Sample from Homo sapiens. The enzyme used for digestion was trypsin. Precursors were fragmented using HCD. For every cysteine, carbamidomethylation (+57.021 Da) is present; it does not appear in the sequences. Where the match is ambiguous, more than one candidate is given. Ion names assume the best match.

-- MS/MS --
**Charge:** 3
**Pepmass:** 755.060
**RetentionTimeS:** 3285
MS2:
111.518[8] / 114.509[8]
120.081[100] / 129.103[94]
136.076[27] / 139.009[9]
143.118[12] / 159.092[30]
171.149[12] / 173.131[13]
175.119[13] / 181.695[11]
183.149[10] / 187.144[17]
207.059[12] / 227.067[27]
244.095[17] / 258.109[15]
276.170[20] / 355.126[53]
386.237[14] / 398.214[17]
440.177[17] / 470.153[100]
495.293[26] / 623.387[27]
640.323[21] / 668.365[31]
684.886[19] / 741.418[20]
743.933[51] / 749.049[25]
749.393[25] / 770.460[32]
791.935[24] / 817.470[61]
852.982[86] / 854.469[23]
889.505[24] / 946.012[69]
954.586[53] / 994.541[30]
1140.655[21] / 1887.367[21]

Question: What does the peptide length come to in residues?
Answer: 19 residues.

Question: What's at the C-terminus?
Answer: K = lysine.

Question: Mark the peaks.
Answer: y4 (495.29), y5 +K (623.39), y6 +F (770.46), y8 +AI (954.59), y9 +W (1140.66), y12^2 +FKA (743.93), y13^2 +F (817.47), y14^2 +A (852.98), y16^2 +DA (946.01), y1-H2O (129.10), b2-H2O (227.07), b3-H2O (355.13), b4-H2O (470.15), prec-H2O^3 (749.05), prec-NH3^3 (749.39), DQ internal (244.10), DAA internal (258.11), FK internal (276.17), imm(F) (120.08), imm(Y) (136.08), imm(W) (159.09)

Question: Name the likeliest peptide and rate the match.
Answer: EDQDAAFFKAWAIFKGKYK
Confidence: very strong, 99%

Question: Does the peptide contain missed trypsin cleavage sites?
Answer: Yes: after K9, K15 and K17 (3 in all).

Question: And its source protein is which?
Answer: Interferon regulatory factor 9 (IRF9, Q00978), residues 52 to 70.

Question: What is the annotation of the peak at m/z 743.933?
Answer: m/z: 743.933 | Ion: y12^2 | Description: the last 12 residues (FKAWAIFKGKYK), charge 2+

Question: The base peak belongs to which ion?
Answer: Ion: b4-H2O. m/z: 470.153. Corresponds to the first 4 residues (EDQD), charge 1+ after loss of water.